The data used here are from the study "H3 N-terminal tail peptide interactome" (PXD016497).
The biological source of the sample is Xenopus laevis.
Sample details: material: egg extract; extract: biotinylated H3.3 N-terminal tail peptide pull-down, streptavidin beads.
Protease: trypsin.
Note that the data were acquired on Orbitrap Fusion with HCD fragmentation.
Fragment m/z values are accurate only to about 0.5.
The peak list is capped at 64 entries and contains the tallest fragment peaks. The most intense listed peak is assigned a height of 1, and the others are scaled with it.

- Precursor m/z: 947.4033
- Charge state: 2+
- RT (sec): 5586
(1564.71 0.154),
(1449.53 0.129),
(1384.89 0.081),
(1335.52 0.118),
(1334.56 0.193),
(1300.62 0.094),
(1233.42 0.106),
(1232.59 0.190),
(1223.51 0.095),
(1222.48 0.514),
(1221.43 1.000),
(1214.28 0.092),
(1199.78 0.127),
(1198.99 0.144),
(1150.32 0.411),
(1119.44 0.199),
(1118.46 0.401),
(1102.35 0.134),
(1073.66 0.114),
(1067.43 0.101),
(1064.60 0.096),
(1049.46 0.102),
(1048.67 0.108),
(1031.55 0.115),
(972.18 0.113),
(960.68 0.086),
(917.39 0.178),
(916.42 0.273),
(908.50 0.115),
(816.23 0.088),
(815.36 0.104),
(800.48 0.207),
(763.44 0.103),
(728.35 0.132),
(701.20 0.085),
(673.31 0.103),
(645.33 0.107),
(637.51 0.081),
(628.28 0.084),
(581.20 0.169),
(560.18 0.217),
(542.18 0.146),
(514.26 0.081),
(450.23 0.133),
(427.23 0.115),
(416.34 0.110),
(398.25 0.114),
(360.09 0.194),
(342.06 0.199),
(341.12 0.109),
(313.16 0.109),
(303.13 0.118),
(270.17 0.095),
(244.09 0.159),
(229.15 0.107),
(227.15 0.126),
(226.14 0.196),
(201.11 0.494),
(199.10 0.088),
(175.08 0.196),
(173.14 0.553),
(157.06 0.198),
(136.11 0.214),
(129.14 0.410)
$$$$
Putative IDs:
  SLEDDICSDTSFMFQR 99%
Modifications: none; Chemical formula: C79H120N20O30S2; Monoisotopic mass: 1892.7921 Da; Precursor mass error: -0.0 ppm; Cleavages seen: 14 of 15; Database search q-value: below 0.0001; Protein: Annexin (anxa4.L, Q90X16); Species: Xenopus laevis; Observed mass: 1892.792 Da; Residues whose order the peaks leave open: S1-L2
Fragment ions: 157.06 y1-H2O, 173.14 a2, 175.08 y1, 201.11 b2, 303.13 y2, 427.23 b4-H2O, 450.23 y3, 542.18 b5-H2O, 560.18 b5, 581.20 y4, 645.33 a6, 673.31 b6, 728.35 y5, 815.36 y6, 916.42 y7, 917.39 y7 M+1, 1031.55 y8, 1118.46 y9, 1119.44 y9 M+1, 1221.43 y10, 1222.48 y10 M+1, 1334.56 y11, 1335.52 y11 M+1, 1449.53 y12, 1564.71 y13